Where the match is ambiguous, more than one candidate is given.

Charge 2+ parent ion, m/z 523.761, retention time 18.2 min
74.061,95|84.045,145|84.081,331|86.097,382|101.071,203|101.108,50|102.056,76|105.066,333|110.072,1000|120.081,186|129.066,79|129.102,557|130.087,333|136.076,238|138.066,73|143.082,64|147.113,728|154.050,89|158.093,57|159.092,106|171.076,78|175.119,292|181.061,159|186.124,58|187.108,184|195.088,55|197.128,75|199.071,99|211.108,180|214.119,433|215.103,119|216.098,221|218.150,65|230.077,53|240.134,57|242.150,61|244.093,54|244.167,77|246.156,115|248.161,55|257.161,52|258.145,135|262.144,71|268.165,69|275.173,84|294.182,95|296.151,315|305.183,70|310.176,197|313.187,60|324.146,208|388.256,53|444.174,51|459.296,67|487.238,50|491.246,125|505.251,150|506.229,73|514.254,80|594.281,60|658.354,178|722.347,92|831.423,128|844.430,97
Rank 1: SQGDEAALQK, 99%
PTMs: none
Molecular formula: C42H71N13O18
Matched intensity: 36%
Cleavages seen: 5 of 9
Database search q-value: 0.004
From protein: Mitochondrial import inner membrane translocase subunit Tim10 (tin-10, Q9Y0V6)
Taxon: Caenorhabditis elegans
Termini: one end was not made by the enzyme
Order not shown by the fragments: S1-Q2, G3-A6
Interpreted peaks: 84.045 = immonium E-H2O; 84.081 = immonium K-NH3; 86.097 = immonium L/I; 101.071 = immonium Q; 101.108 = immonium K; 102.056 = immonium E; 129.102 = y1-H2O; 130.087 = y1-NH3; 147.113 = y1; 199.071 = b2-NH3; 216.098 = b2; 257.161 = y2-H2O; 258.145 = y2-NH3; 275.173 = y2; 313.187 = ALQ internal; 388.256 = y3; 459.296 = y4; 831.423 = y8

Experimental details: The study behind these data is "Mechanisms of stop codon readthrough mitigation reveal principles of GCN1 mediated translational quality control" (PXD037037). Species listed for the study: Caenorhabditis elegans and Homo sapiens. The sample was digested using trypsin. Spectra were recorded on Q Exactive HF using HCD fragmentation.